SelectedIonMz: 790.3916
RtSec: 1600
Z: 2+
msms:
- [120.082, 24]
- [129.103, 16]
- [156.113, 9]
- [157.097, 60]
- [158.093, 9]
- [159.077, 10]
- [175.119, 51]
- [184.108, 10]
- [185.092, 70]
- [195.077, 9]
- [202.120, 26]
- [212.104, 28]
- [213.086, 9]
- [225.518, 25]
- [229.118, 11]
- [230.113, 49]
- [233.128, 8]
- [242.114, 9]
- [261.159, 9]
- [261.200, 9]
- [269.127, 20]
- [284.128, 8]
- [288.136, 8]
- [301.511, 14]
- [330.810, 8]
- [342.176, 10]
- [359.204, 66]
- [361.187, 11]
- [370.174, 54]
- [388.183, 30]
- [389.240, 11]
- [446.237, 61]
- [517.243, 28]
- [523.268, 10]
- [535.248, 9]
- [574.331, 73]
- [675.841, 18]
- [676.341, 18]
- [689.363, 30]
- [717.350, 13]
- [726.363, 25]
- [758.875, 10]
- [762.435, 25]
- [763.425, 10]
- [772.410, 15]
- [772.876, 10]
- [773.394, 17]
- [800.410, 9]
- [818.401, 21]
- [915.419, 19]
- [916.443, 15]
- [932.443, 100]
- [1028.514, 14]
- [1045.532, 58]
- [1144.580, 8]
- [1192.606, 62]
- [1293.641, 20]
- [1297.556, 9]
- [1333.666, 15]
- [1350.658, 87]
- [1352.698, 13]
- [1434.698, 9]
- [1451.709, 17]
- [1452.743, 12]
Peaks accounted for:
932.443	y(8)
1350.658	y(12)
574.331	y(5)
185.092	internal SP
359.204	y(3)
1192.606	y(10)
446.237	y(4)
157.097	internal SP-CO
1045.532	y(9)
370.174	b(4)-H2O
175.119	y(1)
230.113	b(2)
689.363	y(6)
388.183	b(4)
517.243	b(5)-H2O
212.104	b(2)-H2O
202.120	a(2)
726.363	y(13)(2+)
120.082	immonium F
818.401	y(7)
269.127	b(3)-H2O
1293.641	y(11)
915.419	y(8)-NH3
676.341	y(12)(2+) M+1
675.841	y(12)(2+)
1451.709	y(13)
1028.514	y(9)-NH3
717.350	y(13)-H2O(2+)
523.268	y(9)(2+)
159.077	internal TG
342.176	y(3)-NH3
1434.698	y(13)-NH3
261.159	internal FL
158.093	y(1)-NH3
535.248	b(5)
Peptide call: [+57.0215]-ATGTFLNEDKSPSR
P(correct): 90%
Mods: carbamidomethylation on the N-terminus | Molecular formula: C66H106N20O25 | Calculated mass: 1578.7638 Da | Error: +3.1 ppm | Explained intensity: 78% | Cleavages seen: 12 of 13 | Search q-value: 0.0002 | Measured neutral mass: 1578.769 Da

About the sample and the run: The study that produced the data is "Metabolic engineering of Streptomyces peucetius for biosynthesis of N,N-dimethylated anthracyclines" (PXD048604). The analysed material came from Streptomyces peucetius subsp. caesius. The enzyme used for digestion was trypsin. Mass spectrometer: Q Exactive HF. Fragmentation method: HCD.